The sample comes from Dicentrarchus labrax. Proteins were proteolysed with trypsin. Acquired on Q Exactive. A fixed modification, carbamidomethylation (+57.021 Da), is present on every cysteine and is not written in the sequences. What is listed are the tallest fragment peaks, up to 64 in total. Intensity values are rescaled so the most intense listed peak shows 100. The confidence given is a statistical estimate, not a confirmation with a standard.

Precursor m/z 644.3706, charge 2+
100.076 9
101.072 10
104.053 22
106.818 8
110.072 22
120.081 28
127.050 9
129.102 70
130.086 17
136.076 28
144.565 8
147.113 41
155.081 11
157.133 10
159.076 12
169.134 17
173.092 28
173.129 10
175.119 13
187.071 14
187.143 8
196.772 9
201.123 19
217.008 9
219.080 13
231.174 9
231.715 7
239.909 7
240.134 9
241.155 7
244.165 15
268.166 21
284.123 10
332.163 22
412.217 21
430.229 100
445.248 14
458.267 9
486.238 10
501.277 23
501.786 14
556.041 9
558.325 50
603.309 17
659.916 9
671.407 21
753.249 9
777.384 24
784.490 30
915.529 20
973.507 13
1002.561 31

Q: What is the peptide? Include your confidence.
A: ATLSMLLKPGEK (almost certain)

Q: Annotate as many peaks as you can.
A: 147.113 -> y1, 430.229 -> y4, 558.325 -> y5, 671.407 -> y6, 784.490 -> y7, 915.529 -> y8, 458.267 -> y8++, 1002.561 -> y9, 501.786 -> y9++, 173.092 -> b2, 129.102 -> y1-H2O, 130.086 -> y1-NH3, 412.217 -> y4-H2O, 155.081 -> b2-H2O, 268.166 -> b3-H2O, 486.238 -> b5-H2O, 159.076 -> internal GE-CO, 173.129 -> internal LS-CO, 187.071 -> internal GE, 201.123 -> internal LS, 219.080 -> internal SM, 284.123 -> internal PGE, 332.163 -> internal LSM, 445.248 -> internal LSML, 104.053 -> M immonium